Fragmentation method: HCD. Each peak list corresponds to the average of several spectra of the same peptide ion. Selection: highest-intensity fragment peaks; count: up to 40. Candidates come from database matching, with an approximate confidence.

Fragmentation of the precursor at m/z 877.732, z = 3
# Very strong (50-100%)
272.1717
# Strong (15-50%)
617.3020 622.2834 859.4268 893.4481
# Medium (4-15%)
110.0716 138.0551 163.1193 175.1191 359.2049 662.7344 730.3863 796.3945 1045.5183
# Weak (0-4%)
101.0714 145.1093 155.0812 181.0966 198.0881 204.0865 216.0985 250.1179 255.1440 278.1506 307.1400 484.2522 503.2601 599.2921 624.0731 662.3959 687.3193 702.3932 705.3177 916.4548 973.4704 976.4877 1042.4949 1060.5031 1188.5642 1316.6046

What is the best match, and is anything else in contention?
(itraq4)-VDGSNLEGGSQQGPST(ph)PPNTPDPR - 85% / (itraq4)-VDGSNLEGGSQQGPS(ph)TPPNTPDPR - 10%
The peaks do not settle the modification site.

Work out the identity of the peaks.
272.1717  y2
893.4481  y8
622.2834  internal-PPNTPD
617.3020  b5
859.4268  b7
730.3863  b6
175.1191  y1
796.3945  y7
359.2049  b2
916.4548  b8
973.4704  b9
976.4877  y9-H3PO4
1188.5642  b11
484.2522  y4
1060.5031  b10
1042.4949  b10-H2O
503.2601  b4
198.0881  internal-SQ-H2O
145.1093  whole tag
702.3932  a6
599.2921  b5-H2O
216.0985  internal-SQ
101.0714  immonium Q
255.1440  y2-NH3
155.0812  internal-GP

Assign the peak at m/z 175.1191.
At m/z 175.1191: y1, corresponding to the last residue (R), charge 1+.

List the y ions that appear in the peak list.
y1, y2, y4, y7 and y8.

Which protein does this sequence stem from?
Myozenin-2 (Myoz2, Q9JJW5), residues 92 to 115.

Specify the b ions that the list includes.
b2, b4, b5, b6, b7, b8, b9, b10 and b11.